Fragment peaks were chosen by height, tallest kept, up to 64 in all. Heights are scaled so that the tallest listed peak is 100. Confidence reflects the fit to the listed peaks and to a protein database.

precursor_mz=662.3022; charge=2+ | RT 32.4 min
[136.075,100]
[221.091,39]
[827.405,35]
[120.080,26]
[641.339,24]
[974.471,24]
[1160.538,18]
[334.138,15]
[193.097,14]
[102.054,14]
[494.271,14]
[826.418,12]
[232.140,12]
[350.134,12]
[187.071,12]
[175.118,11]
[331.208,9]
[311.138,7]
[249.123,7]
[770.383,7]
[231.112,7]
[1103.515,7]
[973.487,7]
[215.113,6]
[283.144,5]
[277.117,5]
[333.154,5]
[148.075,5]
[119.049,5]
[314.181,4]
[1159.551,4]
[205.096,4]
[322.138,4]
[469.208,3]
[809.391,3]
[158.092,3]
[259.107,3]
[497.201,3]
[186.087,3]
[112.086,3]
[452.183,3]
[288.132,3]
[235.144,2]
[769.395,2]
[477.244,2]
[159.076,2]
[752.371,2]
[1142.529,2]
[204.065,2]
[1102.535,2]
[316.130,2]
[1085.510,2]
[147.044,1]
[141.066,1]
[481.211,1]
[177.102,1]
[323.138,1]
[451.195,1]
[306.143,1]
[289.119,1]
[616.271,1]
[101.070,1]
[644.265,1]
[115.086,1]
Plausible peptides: {"YGEFGQ(deam)FYVGR": "confident"}
Molecular formula: C63H82N14O18
Precursor error: -2.5 ppm
Explained intensity: 85%
Backbone bonds with an ion: 10 of 10
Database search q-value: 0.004
Precursor neutral mass: 1322.590 Da
Explained peaks: 175.118 = y1, 232.140 = y2, 331.208 = y3, 494.271 = y4, 641.339 = y5, 770.383 = y6, 827.405 = y7, 974.471 = y8, 1103.515 = y9, 1160.538 = y10, 221.091 = b2, 350.134 = b3, 497.201 = b4, 158.092 = y1-NH3, 215.113 = y2-NH3, 314.181 = y3-NH3, 477.244 = y4-NH3, 1085.510 = y9-H2O, 1142.529 = y10-H2O, 193.097 = a2, 322.138 = a3, 469.208 = a4, 159.076 = internal GE-CO, 177.102 = internal FG-CO, 187.071 = internal GE, 205.096 = internal FG, 249.123 = internal EF-CO, 259.107 = internal EF-H2O, 277.117 = internal EF, 283.144 = internal FY-CO, 311.138 = internal FY, 316.130 = internal GEF-H2O, 334.138 = internal GEF, 481.211 = internal FGQ(deam)F, 102.054 = immonium E, 112.086 = immonium R-NH3, 120.080 = immonium F, 136.075 = immonium Y

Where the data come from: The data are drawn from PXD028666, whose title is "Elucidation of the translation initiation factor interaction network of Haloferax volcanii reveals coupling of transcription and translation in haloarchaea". This sample is of Haloferax volcanii origin. Proteolysis: trypsin. These are HCD spectra acquired on LTQ Orbitrap Velos.